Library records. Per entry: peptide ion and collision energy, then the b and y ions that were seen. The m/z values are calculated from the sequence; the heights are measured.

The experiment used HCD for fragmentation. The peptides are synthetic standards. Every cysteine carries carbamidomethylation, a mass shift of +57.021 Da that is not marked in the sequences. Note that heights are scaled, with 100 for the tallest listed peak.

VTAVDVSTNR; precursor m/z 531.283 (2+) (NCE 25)
```
175.119(2) [y1]
201.123(59) [b2]
272.160(28) [b3]
289.162(3) [y2]
371.229(17) [b4]
390.210(9) [y3]
395.706(5) [y7++]
431.225(8) [y8++]
477.242(45) [y4]
481.749(17) [y9++]
486.256(14) [b5]
576.310(30) [y5]
585.324(5) [b6]
691.337(100) [y6]
790.405(42) [y7]
861.442(87) [y8]
962.490(15) [y9]
```

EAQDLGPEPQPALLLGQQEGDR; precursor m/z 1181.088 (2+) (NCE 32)
```
175.119(16) [y1]
201.087(3) [b2]
290.146(3) [y2]
329.146(6) [b3]
347.167(19) [y3]
444.173(21) [b4]
476.210(10) [y4]
557.257(12) [b5]
604.269(16) [y5]
614.278(12) [b6]
648.849(11) [y12++]
711.331(3) [b7]
732.327(9) [y6]
761.405(21) [y14++]
789.349(69) [y7]
840.373(9) [b8]
874.452(8) [y16++]
902.433(42) [y8]
902.963(12) [y17++]
959.505(3) [y18++]
1015.517(39) [y9]
1065.485(5) [b10]
1128.601(17) [y10]
1199.638(7) [y11]
1233.575(1) [b12]
1296.691(100) [y12]
1346.659(2) [b13]
1424.749(6) [y13]
1459.743(1) [b14]
1521.802(75) [y14]
1650.845(2) [y15]
1747.897(22) [y16]
1804.919(25) [y17]
1918.003(1) [y18]
```

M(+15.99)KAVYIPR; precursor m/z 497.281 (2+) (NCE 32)
```
175.119(13) [y1]
272.172(13) [y2]
276.138(17) [b2]
347.175(17) [b3]
385.256(8) [y3]
423.763(4) [y7++]
446.243(5) [b4]
548.319(38) [y4]
647.388(61) [y5]
718.425(100) [y6]
846.520(8) [y7]
```